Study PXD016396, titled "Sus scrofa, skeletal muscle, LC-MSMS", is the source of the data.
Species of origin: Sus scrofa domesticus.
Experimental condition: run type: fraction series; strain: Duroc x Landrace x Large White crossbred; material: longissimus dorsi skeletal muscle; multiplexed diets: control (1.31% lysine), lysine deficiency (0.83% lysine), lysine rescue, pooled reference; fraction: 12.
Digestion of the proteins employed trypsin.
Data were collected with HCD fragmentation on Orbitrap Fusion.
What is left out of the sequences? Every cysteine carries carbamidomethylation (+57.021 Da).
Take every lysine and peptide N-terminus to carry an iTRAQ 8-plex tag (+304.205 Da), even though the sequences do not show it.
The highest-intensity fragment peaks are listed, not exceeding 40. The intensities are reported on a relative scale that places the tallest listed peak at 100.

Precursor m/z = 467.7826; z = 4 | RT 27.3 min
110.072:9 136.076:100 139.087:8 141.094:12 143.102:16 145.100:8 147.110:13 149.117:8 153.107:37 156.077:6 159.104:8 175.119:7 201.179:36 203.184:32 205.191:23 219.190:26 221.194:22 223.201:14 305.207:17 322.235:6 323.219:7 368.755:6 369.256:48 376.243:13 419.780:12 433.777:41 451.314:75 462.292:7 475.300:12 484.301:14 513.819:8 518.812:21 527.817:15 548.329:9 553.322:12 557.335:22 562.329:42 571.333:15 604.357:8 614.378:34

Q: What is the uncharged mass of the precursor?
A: Subtract 1.00728 from the m/z and multiply the result by 4: 1867.101 Da.

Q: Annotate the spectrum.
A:
451.314,y1 +K
614.378,y2 +Y
369.256,b1^2 +K
433.777,b2^2 +E
484.301,b3^2 +T
527.817,b4^2 +S
571.333,b5^2 +S
475.300,b3-H2O^2
518.812,b4-H2O^2
562.329,b5-H2O^2
136.076,imm Y
305.207,whole tag

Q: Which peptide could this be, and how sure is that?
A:
#1 KETSSLYK: high

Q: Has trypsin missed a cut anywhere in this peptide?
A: 1 skipped, after K1.

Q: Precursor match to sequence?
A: From the calculated m/z, 467.7868, an error of -9.1 ppm follows.

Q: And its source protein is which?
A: Nipsnap homolog 2 (NIPSNAP2, A0A8D0UQL2), residues 68 to 75 (other genes whose proteins hold it: 8).